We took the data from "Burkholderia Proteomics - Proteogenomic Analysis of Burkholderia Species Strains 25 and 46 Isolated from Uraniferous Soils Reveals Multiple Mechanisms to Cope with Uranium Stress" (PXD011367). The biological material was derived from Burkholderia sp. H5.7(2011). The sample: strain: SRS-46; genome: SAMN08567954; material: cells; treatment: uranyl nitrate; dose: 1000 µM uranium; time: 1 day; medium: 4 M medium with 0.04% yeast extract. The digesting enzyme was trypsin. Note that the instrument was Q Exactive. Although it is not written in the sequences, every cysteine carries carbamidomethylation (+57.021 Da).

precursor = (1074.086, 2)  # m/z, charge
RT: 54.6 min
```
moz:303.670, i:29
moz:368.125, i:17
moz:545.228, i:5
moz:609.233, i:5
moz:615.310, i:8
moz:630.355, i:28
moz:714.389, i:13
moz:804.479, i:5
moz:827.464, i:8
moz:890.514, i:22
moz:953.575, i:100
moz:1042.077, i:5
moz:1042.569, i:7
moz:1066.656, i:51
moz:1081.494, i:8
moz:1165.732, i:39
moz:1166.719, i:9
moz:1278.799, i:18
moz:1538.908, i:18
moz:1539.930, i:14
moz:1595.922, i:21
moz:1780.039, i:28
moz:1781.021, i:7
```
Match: YGM[+15.9949]PSGPYLVLPLLGPSTLR
How sure: probable, 90%
Mods: oxidation on M3
Intensity explained: 79%
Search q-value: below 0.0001
Order taken from the database: Y1-M3, P4-S5, P7-Y8, P12-L14, G15-R20
Ions assigned: 630.36 y6, 953.58 y9, 1066.66 y10, 1165.73 y11, 1278.80 y12, 1538.91 y14, 1595.92 y15, 1780.04 y17, 890.51 y17^2, 368.13 b3, 609.23 b6, 1081.49 b10, 1042.08 precursor-CH4SO^2, 615.31 internal PSGPYL